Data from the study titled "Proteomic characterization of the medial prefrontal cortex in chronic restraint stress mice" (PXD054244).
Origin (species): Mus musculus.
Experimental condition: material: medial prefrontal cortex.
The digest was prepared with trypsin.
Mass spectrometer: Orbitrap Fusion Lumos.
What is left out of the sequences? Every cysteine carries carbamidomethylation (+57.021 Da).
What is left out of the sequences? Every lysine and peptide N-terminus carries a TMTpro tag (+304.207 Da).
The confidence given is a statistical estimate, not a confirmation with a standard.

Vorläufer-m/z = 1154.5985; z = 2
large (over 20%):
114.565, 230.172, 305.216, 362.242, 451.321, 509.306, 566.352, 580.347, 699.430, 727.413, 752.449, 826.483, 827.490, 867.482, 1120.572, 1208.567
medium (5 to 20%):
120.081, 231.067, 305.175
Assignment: GFAFVTFDDHDSVDK
Confidence in the match: firm
Molecular formula: C93[13C]14H156N20[15N]4O32
Theoretical neutral mass: 2307.1669 Da
Error: +6.8 ppm
Bonds covered: 9 of 14
Order taken from the database: T6-H10, S12-V13
Ion assignments: b3 580.347 | y1 451.321 | b4 727.413 | whole tag 305.216 | b2 509.306 | y2 566.352 | y4 752.449 | b1 362.242 | b5 826.483 | y5 867.482 | imm F 120.081